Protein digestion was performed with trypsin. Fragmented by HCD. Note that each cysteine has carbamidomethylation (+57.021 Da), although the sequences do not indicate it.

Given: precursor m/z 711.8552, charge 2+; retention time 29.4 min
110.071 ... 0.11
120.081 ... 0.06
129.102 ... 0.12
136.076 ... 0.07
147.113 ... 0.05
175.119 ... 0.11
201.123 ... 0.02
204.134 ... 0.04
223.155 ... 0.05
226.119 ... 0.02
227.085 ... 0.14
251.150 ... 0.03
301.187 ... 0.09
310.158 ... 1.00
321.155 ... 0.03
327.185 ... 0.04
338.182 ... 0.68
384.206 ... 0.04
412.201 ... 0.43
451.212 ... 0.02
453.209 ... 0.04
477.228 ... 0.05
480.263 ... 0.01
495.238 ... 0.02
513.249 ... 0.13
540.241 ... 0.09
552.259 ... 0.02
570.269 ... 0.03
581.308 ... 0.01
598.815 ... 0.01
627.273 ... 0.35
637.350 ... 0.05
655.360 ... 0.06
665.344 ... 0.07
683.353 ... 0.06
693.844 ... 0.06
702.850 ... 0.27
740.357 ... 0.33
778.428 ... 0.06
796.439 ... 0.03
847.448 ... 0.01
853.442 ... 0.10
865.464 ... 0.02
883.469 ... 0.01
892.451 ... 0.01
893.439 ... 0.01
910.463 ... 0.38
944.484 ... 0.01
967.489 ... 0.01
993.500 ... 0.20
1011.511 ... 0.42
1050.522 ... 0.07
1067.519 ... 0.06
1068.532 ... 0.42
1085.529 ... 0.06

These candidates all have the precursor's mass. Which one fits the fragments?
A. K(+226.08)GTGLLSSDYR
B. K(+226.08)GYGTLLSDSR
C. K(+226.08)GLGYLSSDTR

Option: A; peptide: K(+226.08)GTGLLSSDYR.

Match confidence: 0.90
Fragment assignments:
175.119  y1
338.182  y2
453.209  y3
540.241  y4
627.273  y5
740.357  y6
853.442  y7
910.463  y8
1011.511  y9
1068.532  y10
412.201  b2
513.249  b3
570.269  b4
683.353  b5
796.439  b6
883.469  b7
1085.529  b9
321.155  y2-NH3
892.451  y8-H2O
893.439  y8-NH3
993.500  y9-H2O
1050.522  y10-H2O
495.238  b3-H2O
552.259  b4-H2O
665.344  b5-H2O
778.428  b6-H2O
865.464  b7-H2O
1067.519  b9-H2O
327.185  a1
384.206  a2
655.360  a5
702.850  parent-H2O^2+
201.123  internal LS
136.076  imm Y